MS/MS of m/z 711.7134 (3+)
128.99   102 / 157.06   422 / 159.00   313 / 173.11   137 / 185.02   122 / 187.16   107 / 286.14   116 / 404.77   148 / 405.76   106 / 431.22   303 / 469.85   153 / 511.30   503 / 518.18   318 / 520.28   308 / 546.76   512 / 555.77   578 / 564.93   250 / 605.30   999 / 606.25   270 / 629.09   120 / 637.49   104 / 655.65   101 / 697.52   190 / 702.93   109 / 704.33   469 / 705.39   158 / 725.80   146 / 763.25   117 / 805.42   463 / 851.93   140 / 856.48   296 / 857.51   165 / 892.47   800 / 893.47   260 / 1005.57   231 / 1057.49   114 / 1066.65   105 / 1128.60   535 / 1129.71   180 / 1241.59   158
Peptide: SGSPGRVLTTTALSTVSSGAQR (0.90)
PTMs: none | Formula: C87H153N29O33 | Share of listed intensity explained: 66% | Protein: CLIP-associating protein 2 (Clasp2, Q8BRT1) | Protein's organism: Mus musculus | Observed mass: 2132.118 Da | Stretches of unproven order: S1-T11, G19-R22
Fragment assignments:
- 157.06: y1-H2O
- 286.14: y2-NH3
- 431.22: y4
- 518.18: y5
- 520.28: b11-H2O^2
- 555.77: b12-H2O^2
- 564.93: b12^2
- 605.30: y6
- 606.25: y6+i
- 704.33: y7
- 705.39: y7+i
- 805.42: y8
- 851.93: b18^2
- 892.47: y9
- 893.47: y9+i
- 1005.57: y10
- 1057.49: b11
- 1128.60: b12
- 1129.71: b12+i
- 1241.59: b13

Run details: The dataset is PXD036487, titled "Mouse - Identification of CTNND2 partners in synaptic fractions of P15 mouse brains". The sample originates from Mus musculus. Conditions of this sample: strain: Swiss; material: brain synaptic membrane fraction; time: postnatal day 15. Proteolysis was carried out with trypsin. Fragmentation was carried out by HCD, with Orbitrap Fusion as the instrument. Fragment masses are of low resolution, good to about 0.5 m/z.